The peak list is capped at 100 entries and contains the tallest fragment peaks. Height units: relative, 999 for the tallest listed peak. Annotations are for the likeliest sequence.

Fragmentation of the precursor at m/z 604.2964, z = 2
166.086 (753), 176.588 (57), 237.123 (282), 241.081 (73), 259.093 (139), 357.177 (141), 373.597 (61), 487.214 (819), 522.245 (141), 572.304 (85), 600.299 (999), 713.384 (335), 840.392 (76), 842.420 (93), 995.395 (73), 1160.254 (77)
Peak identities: 166.086 y1, 237.123 y2, 241.081 int(EE-H2O), 259.093 int(EE), 357.177 int(NEL), 487.214 b4, 572.304 a5, 600.299 b5, 713.384 b6, 842.420 b7
Leading candidate: [Carbamidomethyl]-VSNELLEEAF - moderate, 75%

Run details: Sample species: Mus musculus. The study maps glycan modifications on the thrombospondin type 1 repeats of ADAMTSL2, including O-fucosylation, glucose-fucose elongation, C-mannosylation and N-glycosylation. Recombinant mouse ADAMTSL2 (wild type or the geleophysic dysplasia mutant S641L) was expressed in HEK293T cells, purified and digested with trypsin or chymotrypsin for glycopeptide mass spectrometry. Sample details: strain: HEK293T (expression host); material: purified recombinant ADAMTSL2-Myc-6xHis protein. The proteins underwent chymotrypsin digestion. Tandem mass spectra were obtained on Q Exactive by means of HCD fragmentation.